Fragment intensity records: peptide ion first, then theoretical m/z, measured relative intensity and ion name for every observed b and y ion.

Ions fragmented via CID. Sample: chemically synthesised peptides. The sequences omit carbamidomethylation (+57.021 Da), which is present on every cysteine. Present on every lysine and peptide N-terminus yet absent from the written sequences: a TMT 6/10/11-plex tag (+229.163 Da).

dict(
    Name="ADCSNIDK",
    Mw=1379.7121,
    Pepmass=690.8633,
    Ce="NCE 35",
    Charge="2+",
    peak_mz=np.array([301.207, 359.718, 376.276, 403.234, 416.234, 491.303, 576.265, 604.387, 663.297, 718.430, 777.340, 805.462, 890.424, 965.492, 1005.451, 1080.519]),
    h=np.array([8, 3, 84, 24, 37, 14, 9, 6, 7, 4, 7, 9, 14, 35, 100, 13]),
    ann=["b1", "y4++", "y1", "y5++", "b2", "y2", "b3", "y3", "b4", "y4", "b5", "y5", "b6", "y6", "b7", "y7"]
)

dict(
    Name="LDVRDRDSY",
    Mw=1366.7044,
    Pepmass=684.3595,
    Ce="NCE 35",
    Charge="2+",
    peak_mz=np.array([269.113, 343.254, 357.229, 406.188, 414.742, 455.723, 458.281, 492.793, 513.236, 540.241, 550.307, 557.350, 593.823, 655.268, 713.451, 811.369, 828.478, 910.438, 984.579, 1025.465]),
    h=np.array([1, 9, 1, 2, 6, 17, 100, 34, 5, 62, 79, 6, 83, 18, 12, 5, 59, 39, 1, 4]),
    ann=["y2", "b1", "b4++", "y6++", "b5++", "y7++", "b2", "b6++", "y8++", "y4", "b7++", "b3", "b8++", "y5", "b4", "y6", "b5", "y7", "b6", "y8"]
)

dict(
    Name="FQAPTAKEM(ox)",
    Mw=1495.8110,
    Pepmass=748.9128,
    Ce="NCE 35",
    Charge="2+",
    peak_mz=np.array([377.239, 461.249, 505.297, 576.334, 601.869, 652.354, 666.390, 723.391, 774.435, 824.439, 845.472, 921.491, 992.528, 1120.587, 1202.730]),
    h=np.array([41, 3, 76, 100, 35, 50, 87, 5, 8, 4, 13, 80, 30, 18, 2]),
    ann=["b1", "y6++", "b2", "b3", "b7++", "y3", "b8++", "y4", "b5", "y5", "b6", "y6", "y7", "y8", "b7"]
)

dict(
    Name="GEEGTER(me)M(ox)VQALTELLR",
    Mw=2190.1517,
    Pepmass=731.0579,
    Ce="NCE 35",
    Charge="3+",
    peak_mz=np.array([287.192, 288.203, 316.192, 372.734, 401.287, 408.253, 416.234, 472.282, 501.756, 521.816, 530.330, 545.277, 575.274, 595.334, 602.298, 624.808, 631.377, 680.392, 688.838, 724.356, 744.461, 780.898, 795.438, 815.499, 823.948, 831.422, 832.389, 888.470, 895.943, 943.557, 952.485, 1002.505, 1009.027, 1042.625, 1189.661, 1248.609, 1359.778, 1488.820]),
    h=np.array([4, 4, 2, 3, 45, 4, 30, 18, 23, 7, 14, 42, 16, 3, 11, 11, 27, 52, 40, 9, 24, 26, 41, 43, 48, 17, 51, 27, 100, 40, 56, 14, 34, 25, 7, 1, 1, 1]),
    ann=["b1", "y2", "y5++", "y6++", "y3", "y7++", "b2", "y8++", "b7++", "y9++", "y4", "b3", "b8++", "y10++", "b4", "b9++", "y5", "y11++", "b10++", "b11++", "y6", "b12++", "y13++", "y7", "y14++", "b13++", "b6", "y15++", "b14++", "y8", "b15++", "b7", "b16++", "y9", "y10", "b9", "y11", "y12"]
)

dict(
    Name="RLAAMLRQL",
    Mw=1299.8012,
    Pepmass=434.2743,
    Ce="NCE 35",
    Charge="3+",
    peak_mz=np.array([193.639, 386.739, 416.262, 443.281, 521.331, 529.346, 585.361, 660.386, 731.423]),
    h=np.array([33, 67, 67, 67, 100, 83, 17, 50, 33]),
    ann=["b1++", "b5++", "y3", "b6++", "b7++", "y4", "b8++", "y5", "y6"]
)

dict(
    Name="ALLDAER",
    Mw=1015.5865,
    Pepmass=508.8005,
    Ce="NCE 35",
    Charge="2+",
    peak_mz=np.array([175.119, 301.207, 304.162, 358.701, 375.199, 414.291, 490.226, 527.375, 603.310, 642.402, 713.440, 716.394, 842.482]),
    h=np.array([17, 6, 1, 2, 82, 9, 3, 8, 4, 100, 12, 6, 26]),
    ann=["y1", "b1", "y2", "y6++", "y3", "b2", "y4", "b3", "y5", "b4", "b5", "y6", "b6"]
)

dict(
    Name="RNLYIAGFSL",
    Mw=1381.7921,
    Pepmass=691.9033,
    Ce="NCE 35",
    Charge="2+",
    peak_mz=np.array([219.134, 366.202, 386.271, 445.276, 480.795, 494.261, 500.314, 509.306, 582.840, 607.345, 613.398, 626.356, 770.408, 776.462, 889.546, 960.583, 1017.604, 1164.673, 1251.705]),
    h=np.array([5, 3, 3, 19, 28, 3, 6, 73, 100, 3, 7, 64, 1, 17, 24, 19, 28, 13, 2]),
    ann=["y2", "y3", "b1", "b5++", "b6++", "y5", "b2", "b7++", "b8++", "y6", "b3", "b9++", "y7", "b4", "b5", "b6", "b7", "b8", "b9"]
)

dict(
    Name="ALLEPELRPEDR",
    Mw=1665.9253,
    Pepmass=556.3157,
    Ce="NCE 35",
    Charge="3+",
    peak_mz=np.array([175.119, 290.146, 301.207, 393.217, 414.291, 506.265, 516.241, 527.375, 576.353, 624.879, 627.328, 656.418, 683.870, 689.401, 746.914, 882.513, 995.597]),
    h=np.array([10, 20, 3, 67, 7, 100, 11, 11, 4, 3, 2, 56, 4, 49, 60, 20, 1]),
    ann=["y1", "y2", "b1", "y6++", "b2", "y8++", "y4", "b3", "b8++", "b9++", "y10++", "b4", "y11++", "b10++", "b11++", "b6", "b7"]
)

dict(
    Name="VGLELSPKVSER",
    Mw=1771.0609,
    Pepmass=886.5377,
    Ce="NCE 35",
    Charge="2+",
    peak_mz=np.array([304.162, 329.239, 386.260, 391.194, 472.790, 490.262, 499.344, 516.306, 572.848, 628.387, 637.369, 641.910, 691.445, 693.911, 722.422, 734.961, 741.471, 799.482, 828.503, 847.520, 925.556, 944.573, 1031.605, 1144.689, 1273.731, 1282.813, 1381.882, 1386.815, 1443.837, 1468.914, 1597.957]),
    h=np.array([4, 22, 31, 6, 2, 7, 44, 7, 14, 97, 4, 12, 22, 4, 29, 11, 54, 58, 74, 22, 3, 100, 63, 91, 42, 11, 7, 16, 79, 5, 45]),
    ann=["y2", "b1", "b2", "y3", "y6++", "y4", "b3", "y7++", "y8++", "b4", "y9++", "b8++", "b9++", "y10++", "y11++", "b10++", "b5", "b11++", "b6", "y5", "b7", "y6", "y7", "y8", "y9", "b8", "b9", "y10", "y11", "b10", "b11"]
)

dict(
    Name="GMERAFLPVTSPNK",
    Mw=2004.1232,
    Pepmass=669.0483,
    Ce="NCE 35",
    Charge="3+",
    peak_mz=np.array([294.189, 337.705, 376.276, 461.244, 486.290, 490.319, 517.786, 542.832, 547.275, 566.313, 587.371, 615.847, 651.885, 674.403, 703.376, 709.887, 729.935, 758.413, 774.413, 775.451, 794.456, 815.435, 874.520, 971.572, 1034.565, 1230.687, 1231.725]),
    h=np.array([18, 5, 18, 18, 14, 18, 32, 9, 18, 27, 100, 50, 36, 14, 5, 55, 23, 14, 5, 45, 9, 18, 14, 23, 23, 5, 14]),
    ann=["y3++", "y4++", "y1", "b6++", "y7++", "y2", "b7++", "y8++", "b3", "b8++", "y3", "b9++", "y10++", "y4", "b4", "b11++", "y11++", "b12++", "b5", "y5", "y12++", "b13++", "y6", "y7", "b7", "b9", "y9"]
)

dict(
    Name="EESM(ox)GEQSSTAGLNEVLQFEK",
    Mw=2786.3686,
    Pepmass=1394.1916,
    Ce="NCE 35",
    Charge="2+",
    peak_mz=np.array([488.255, 505.318, 575.287, 652.387, 722.323, 780.445, 893.529, 908.387, 992.598, 1036.445, 1121.640, 1123.478, 1210.510, 1235.683, 1311.557, 1348.767, 1405.789, 1439.616, 1476.826, 1552.700, 1577.874, 1664.906, 1666.743, 1751.938, 1795.785, 1879.996, 1894.854]),
    h=np.array([27, 27, 18, 73, 9, 55, 100, 27, 55, 27, 27, 18, 18, 82, 27, 27, 73, 9, 64, 27, 36, 36, 18, 45, 18, 27, 27]),
    ann=["b2", "y2", "b3", "y3", "b4", "y4", "y5", "b6", "y6", "b7", "y7", "b8", "b9", "y8", "b10", "y9", "y10", "b12", "y11", "b13", "y12", "y13", "b14", "y14", "b15", "y15", "b16"]
)

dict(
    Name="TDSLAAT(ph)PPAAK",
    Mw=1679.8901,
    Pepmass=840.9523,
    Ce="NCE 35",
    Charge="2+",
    peak_mz=np.array([331.218, 376.276, 446.245, 447.313, 518.350, 533.277, 615.403, 618.334, 646.361, 712.456, 717.398, 788.435, 893.469, 964.507, 969.449, 1035.544, 1235.660, 1305.629]),
    h=np.array([1, 8, 5, 1, 2, 2, 2, 2, 4, 100, 6, 5, 1, 1, 1, 2, 3, 4]),
    ann=["b1", "y1", "b2", "y2", "y3", "b3", "y4", "y10++", "b4", "y5", "b5", "b6", "y6", "y7", "b7", "y8", "y10", "b11"]
)